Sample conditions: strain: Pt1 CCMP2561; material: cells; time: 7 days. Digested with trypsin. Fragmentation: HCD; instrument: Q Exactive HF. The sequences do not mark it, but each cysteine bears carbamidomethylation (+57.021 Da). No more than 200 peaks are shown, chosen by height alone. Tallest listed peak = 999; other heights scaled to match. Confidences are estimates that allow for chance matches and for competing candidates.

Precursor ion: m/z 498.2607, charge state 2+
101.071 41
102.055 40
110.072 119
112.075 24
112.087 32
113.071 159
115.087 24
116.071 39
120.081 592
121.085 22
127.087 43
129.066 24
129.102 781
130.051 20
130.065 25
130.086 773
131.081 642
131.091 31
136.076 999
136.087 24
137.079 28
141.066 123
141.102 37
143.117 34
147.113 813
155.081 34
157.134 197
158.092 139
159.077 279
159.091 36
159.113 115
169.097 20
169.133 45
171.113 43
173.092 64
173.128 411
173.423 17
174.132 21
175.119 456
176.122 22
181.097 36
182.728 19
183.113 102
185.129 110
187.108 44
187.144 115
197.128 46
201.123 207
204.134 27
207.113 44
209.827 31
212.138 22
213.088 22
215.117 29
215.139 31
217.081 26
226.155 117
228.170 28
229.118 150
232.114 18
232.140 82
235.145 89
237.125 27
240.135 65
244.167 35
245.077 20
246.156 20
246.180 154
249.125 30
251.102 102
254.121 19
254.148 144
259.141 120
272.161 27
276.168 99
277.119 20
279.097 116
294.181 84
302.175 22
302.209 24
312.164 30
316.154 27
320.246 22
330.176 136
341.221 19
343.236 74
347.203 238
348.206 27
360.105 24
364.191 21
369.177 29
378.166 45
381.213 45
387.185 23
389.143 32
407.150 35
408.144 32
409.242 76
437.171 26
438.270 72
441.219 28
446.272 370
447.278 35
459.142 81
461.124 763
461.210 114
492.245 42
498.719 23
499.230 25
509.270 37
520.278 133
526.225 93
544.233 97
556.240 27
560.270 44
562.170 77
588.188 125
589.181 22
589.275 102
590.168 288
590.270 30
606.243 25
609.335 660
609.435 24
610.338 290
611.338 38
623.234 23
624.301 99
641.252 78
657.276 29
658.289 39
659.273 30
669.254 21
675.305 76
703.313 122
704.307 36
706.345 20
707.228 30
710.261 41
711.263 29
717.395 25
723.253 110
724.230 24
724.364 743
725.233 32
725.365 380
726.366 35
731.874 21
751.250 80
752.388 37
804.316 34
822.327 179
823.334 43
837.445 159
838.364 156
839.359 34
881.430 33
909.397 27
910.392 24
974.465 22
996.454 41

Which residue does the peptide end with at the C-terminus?
Arginine, i.e. R.

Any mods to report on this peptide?
No, there is none to report.

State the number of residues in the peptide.
9 amino acid residues.

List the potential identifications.
1. GTIDYVATR - 99%

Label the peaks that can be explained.
175.119 → y1
276.168 → y2
347.203 → y3
446.272 → y4
609.335 → y5
724.364 → y6
837.445 → y7
159.077 → b2
272.161 → b3
387.185 → b4
158.092 → y1-NH3
259.141 → y2-NH3
330.176 → y3-NH3
141.066 → b2-H2O
254.148 → b3-H2O
369.177 → b4-H2O
131.081 → a2
244.167 → a3
378.166 → DYV internal
112.087 → imm R-NH3
136.076 → imm Y
137.079 → imm Y M+1
176.122 → y1 M+1
348.206 → y3 M+1
447.278 → y4 M+1
610.338 → y5 M+1
611.338 → y5 M+2
725.365 → y6 M+1
726.366 → y6 M+2

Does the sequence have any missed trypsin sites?
Missed sites: 0.

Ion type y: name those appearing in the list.
y1, y2, y3, y4, y5, y6 and y7.